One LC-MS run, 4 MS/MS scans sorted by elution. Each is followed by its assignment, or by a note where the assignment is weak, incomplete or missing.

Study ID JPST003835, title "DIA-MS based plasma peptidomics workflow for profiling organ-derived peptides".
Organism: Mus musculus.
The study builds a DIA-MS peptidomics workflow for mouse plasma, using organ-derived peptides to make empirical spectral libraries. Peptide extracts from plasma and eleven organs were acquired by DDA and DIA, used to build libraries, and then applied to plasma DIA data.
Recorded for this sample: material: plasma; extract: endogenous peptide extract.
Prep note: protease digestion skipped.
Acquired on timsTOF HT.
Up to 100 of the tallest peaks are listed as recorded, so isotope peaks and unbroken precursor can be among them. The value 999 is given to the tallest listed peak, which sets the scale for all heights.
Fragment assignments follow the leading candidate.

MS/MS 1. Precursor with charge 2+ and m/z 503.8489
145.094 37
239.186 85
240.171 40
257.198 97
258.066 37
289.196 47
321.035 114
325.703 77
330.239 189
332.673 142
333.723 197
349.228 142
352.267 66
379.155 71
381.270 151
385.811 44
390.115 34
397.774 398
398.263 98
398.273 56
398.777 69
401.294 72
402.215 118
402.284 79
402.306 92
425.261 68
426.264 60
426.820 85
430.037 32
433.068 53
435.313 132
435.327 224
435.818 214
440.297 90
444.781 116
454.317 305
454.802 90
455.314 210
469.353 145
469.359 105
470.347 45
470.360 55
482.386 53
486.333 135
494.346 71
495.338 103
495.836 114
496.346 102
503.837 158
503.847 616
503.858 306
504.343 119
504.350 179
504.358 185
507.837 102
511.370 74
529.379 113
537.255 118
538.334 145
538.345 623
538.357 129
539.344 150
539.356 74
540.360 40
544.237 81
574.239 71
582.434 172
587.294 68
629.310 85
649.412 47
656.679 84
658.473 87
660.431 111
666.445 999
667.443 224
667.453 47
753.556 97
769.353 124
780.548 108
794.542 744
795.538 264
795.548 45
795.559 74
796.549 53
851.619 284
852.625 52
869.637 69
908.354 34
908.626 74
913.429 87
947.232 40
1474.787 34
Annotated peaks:
* 425.261 = y(3) +IRH
* 538.345 = y(4) +I
* 666.445 = y(5) +K
* 333.723 = y(5)(2+)
* 794.542 = y(6) +K
* 397.774 = y(6)(2+)
* 454.317 = y(7)(2+) +L
* 469.353 = b(4)
* 582.434 = b(5) +I
* 851.619 = b(7) +IR
* 649.412 = y(5)-17
* 495.338 = precursor-17(2+)
* 503.847 = precursor(2+)
* 257.198 = internal-KK
* 511.370 = internal-KIIR
* 398.273 = y(6)(2+) 13C
* 470.360 = b(4) 13C
* 495.836 = precursor-17(2+) 13C
* 504.350 = precursor(2+) 13C
* 539.344 = y(4) 13C
* 667.443 = y(5) 13C
* 667.453 = y(5) 13C
* 795.548 = y(6) 13C
* 852.625 = b(7) 13C
Proposed sequence: VLKKIIRH
ID confidence: good
Alternative assignments: -
PTMs: none
Calculated monoisotopic mass: 1005.6811 Da
Bond coverage: 6 of 7
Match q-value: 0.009

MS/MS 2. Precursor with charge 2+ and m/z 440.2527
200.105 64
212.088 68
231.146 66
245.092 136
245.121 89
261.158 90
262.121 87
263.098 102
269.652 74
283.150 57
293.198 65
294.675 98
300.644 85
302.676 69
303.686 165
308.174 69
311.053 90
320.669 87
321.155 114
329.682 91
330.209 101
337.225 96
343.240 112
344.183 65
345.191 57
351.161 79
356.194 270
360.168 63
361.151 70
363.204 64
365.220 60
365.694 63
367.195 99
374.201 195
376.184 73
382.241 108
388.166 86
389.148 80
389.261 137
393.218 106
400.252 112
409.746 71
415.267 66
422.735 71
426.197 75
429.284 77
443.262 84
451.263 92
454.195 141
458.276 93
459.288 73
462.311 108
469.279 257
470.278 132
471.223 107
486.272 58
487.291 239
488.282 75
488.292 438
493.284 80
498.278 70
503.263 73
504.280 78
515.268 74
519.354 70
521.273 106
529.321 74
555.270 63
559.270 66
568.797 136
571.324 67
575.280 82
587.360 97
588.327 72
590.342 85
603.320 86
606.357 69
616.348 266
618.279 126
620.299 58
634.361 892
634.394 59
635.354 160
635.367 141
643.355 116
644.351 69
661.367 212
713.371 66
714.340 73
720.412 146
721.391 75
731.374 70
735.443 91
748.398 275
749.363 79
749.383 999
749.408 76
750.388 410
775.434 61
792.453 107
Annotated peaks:
* 393.218 = y(3) +FNI
* 634.394 = y(5) +KL
* 735.443 = y(6) +T
* 792.453 = y(7) +G
* 374.201 = b(4)
* 487.291 = b(5) +L
* 634.361 = b(6) +F
* 748.398 = b(7) +N
* 376.184 = y(3)-17
* 488.292 = y(4)-18
* 775.434 = y(7)-17
* 356.194 = b(4)-18
* 469.279 = b(5)-18
* 616.348 = b(6)-18
* 731.374 = b(7)-17
* 365.694 = b(7)-18(2+)
* 470.278 = b(5)-18 13C
* 635.367 = b(6) 13C
* 749.408 = b(7) 13C
Proposed sequence: SGTKLFNI
ID confidence: firm
Alternative assignments: -
PTMs: none
Calculated monoisotopic mass: 878.4862 Da
Bond coverage: 7 of 7
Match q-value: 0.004

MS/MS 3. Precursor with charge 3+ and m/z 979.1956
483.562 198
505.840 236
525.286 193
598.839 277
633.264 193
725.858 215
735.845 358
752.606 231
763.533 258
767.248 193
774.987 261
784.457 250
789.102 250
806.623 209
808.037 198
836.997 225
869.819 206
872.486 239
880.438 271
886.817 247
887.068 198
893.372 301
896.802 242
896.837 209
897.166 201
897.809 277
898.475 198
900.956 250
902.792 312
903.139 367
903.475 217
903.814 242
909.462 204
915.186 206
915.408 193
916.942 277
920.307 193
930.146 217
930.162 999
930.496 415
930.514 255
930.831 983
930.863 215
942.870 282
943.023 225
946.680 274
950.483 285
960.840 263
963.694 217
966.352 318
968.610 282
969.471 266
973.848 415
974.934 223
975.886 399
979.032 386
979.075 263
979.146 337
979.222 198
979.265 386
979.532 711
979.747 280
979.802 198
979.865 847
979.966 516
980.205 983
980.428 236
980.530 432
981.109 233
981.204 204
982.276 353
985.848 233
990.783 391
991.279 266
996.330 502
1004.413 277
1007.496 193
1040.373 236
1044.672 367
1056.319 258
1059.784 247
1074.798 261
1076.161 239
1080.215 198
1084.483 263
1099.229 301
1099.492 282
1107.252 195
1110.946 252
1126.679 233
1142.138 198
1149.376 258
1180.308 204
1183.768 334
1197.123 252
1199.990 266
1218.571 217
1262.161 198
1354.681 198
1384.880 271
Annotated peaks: none made
Proposed sequence: no confident match

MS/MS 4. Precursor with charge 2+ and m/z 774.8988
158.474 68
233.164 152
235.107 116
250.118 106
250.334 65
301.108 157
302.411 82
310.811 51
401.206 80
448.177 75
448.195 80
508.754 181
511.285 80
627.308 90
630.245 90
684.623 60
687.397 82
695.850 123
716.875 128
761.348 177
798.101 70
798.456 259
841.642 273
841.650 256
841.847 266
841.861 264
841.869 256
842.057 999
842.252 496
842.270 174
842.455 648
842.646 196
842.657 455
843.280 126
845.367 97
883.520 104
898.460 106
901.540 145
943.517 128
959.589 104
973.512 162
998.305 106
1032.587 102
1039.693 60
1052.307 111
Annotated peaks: none made
Proposed sequence: unidentified